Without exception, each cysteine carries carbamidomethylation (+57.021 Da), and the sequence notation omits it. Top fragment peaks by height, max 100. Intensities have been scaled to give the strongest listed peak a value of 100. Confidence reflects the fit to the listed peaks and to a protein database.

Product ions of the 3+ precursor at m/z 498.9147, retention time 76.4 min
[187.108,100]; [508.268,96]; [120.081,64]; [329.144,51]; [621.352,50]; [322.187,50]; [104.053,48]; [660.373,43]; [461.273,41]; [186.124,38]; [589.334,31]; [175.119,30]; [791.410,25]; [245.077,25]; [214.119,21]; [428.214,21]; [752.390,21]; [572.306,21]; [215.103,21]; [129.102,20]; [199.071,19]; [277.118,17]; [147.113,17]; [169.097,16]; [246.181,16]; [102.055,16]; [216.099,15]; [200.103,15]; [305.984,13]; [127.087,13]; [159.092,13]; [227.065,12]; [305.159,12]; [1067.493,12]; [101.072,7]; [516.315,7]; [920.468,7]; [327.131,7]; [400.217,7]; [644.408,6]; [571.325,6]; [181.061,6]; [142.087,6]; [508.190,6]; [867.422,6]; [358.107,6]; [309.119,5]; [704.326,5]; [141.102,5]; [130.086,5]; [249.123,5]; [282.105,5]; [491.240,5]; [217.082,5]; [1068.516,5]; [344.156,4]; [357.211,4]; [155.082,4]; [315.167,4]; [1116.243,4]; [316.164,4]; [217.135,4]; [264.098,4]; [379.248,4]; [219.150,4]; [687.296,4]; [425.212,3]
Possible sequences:
1) DVNVFEMAQSQVK [0.99]
PTMs: none; Chemical formula: C64H103N17O22S; Theoretical neutral mass: 1493.7184 Da; Matched intensity: 58%; Backbone bonds with an ion: 9 of 12; Order not fixed by the main ion series: D1-V2, F5-E6, S10-Q11
Marked peaks:
147.113	y1+
246.181	y2+
461.273	y4+
589.334	y5+
660.373	y6+
791.410	y7+
215.103	b2+
329.144	b3+
428.214	b4+
704.326	b6+
129.102	y1-H2O+
130.086	y1-NH3+
357.211	y3-NH3+
571.325	y5-H2O+
572.306	y5-NH3+
687.296	b6-NH3+
187.108	a2+
400.217	a4+
186.124	internal-VN-CO
200.103	internal-AQ
214.119	internal-VN
216.099	internal-QS
249.123	internal-FE-CO
277.118	internal-FE
315.167	internal-SQV
344.156	internal-QSQ
101.072	immonium Q
102.055	immonium E
104.053	immonium M
120.081	immonium F

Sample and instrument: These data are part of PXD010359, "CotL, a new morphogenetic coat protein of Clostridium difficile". Origin (species): Clostridioides difficile 630. Sample conditions: strain: 630; material: spores; extract: total spore proteins, urea 8 M. Digestion protease: trypsin. Instrument: Q Exactive HF, HCD.